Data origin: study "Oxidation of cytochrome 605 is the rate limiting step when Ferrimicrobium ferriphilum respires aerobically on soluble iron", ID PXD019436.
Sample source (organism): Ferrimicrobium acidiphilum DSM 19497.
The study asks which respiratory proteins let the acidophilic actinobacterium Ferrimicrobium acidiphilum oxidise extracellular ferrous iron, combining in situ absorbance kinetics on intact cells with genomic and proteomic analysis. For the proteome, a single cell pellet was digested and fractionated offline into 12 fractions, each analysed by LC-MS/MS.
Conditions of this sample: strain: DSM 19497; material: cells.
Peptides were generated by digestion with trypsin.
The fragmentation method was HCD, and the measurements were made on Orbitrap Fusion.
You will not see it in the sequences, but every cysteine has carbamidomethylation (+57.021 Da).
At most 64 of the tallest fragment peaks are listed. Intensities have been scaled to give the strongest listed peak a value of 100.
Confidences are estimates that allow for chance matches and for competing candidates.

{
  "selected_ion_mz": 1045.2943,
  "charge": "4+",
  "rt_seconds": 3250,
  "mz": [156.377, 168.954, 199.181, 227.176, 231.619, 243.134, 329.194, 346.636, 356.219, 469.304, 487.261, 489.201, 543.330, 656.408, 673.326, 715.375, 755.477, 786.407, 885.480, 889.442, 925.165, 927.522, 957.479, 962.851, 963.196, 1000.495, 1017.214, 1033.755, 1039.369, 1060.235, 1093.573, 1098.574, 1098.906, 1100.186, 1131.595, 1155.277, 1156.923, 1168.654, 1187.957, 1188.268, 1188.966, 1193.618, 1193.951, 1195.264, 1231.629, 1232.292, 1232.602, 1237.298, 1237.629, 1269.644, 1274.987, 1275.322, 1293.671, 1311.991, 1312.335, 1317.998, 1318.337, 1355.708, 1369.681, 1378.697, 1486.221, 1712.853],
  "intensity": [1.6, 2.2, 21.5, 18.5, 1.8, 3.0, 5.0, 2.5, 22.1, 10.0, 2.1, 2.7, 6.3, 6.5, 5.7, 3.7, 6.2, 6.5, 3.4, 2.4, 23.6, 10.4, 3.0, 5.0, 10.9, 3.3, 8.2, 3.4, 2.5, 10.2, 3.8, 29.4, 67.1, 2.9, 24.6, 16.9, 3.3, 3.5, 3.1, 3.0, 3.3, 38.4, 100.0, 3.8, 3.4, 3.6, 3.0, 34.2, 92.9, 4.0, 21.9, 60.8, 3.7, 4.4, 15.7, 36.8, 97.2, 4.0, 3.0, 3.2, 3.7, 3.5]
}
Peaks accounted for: 329.19 [y3], 543.33 [y5], 656.41 [y6], 755.48 [y7], 927.52 [y16^2], 925.17 [y24^3], 962.85 [y25^3], 1017.21 [y26^3], 1060.24 [y27^3], 1098.57 [y28^3], 1131.60 [y29^3], 1155.28 [y30^3], 1193.62 [y31^3], 1237.30 [y32^3], 1274.99 [y33^3], 1318.00 [y34^3], 1355.71 [y35^3], 227.18 [b2], 356.22 [b3], 469.30 [b4], 715.38 [b6], 786.41 [b7], 885.48 [b8], 1000.50 [b9], 1232.60 [b21-17^2], 199.18 [a2], 243.13 [internal IE], 487.26 [internal IELM], 489.20 [internal ELMD], 1098.91 [y28^3 M+1], 1193.95 [y31^3 M+1], 1237.63 [y32^3 M+1], 1275.32 [y33^3 M+1], 1318.34 [y34^3 M+1]
Shortlist:
#1 IIELMDAVDEYIPEPDRPLDRPFLMPIEDVLTIPGR - 90%
Modifications: none | Monoisotopic mass: 4177.1479 Da | Explained intensity: 88% | Protein match: Elongation factor Tu (tuf, A0A0D8FWX0) | Measured neutral mass: 4177.148 Da